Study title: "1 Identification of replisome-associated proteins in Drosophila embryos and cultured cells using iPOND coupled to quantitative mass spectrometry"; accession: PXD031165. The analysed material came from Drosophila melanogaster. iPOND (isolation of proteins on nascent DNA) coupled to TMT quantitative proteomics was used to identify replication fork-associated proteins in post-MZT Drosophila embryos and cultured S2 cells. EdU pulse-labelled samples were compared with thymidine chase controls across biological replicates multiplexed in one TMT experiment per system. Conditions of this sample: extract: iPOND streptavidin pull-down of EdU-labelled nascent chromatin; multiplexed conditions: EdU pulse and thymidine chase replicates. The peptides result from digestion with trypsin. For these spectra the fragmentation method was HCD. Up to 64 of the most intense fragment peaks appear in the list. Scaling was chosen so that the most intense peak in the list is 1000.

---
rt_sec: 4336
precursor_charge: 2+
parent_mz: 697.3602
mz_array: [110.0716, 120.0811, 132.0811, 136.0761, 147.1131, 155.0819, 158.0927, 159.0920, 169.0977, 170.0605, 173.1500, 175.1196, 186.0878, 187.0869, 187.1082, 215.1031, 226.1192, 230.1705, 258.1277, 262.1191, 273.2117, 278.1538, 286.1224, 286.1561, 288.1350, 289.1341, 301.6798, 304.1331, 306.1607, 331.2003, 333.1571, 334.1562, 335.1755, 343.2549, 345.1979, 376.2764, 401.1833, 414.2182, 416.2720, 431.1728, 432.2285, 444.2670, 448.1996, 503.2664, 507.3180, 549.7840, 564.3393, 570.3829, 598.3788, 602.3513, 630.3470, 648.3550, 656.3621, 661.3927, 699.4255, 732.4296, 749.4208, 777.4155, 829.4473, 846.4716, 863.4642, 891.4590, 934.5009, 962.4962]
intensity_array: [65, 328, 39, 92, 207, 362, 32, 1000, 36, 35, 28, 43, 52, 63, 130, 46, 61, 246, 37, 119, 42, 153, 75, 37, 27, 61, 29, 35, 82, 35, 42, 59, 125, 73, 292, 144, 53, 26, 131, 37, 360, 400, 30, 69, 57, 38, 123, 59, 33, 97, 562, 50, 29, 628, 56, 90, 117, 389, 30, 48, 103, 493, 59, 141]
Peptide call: DVWFNAPGMK[TMT6plex]
Estimated confidence: 0.99
Runners-up: none found
Chemical formula: C62[13C]4H97N14[15N]O16S
Monoisotopic mass: 1392.7063 Da
Matched intensity: 36%
Protein match: NADH dehydrogenase [ubiquinone] 1 alpha subcomplex subunit 10, mitochondrial (ND-42, P91929)
Protein positions: 372-381
Order not fixed by the main ion series: D1-V2
Identified fragments:
376.2764 → y1
507.3180 → y2
564.3393 → y3
661.3927 → y4
732.4296 → y5
846.4716 → y6
215.1031 → b2
401.1833 → b3
829.4473 → y6-NH3
187.1082 → a2
226.1192 → APG internal
286.1224 → PGM internal
333.1571 → FNA internal
448.1996 → WFN internal
120.0811 → immonium F
159.0920 → immonium W
230.1705 → tag ion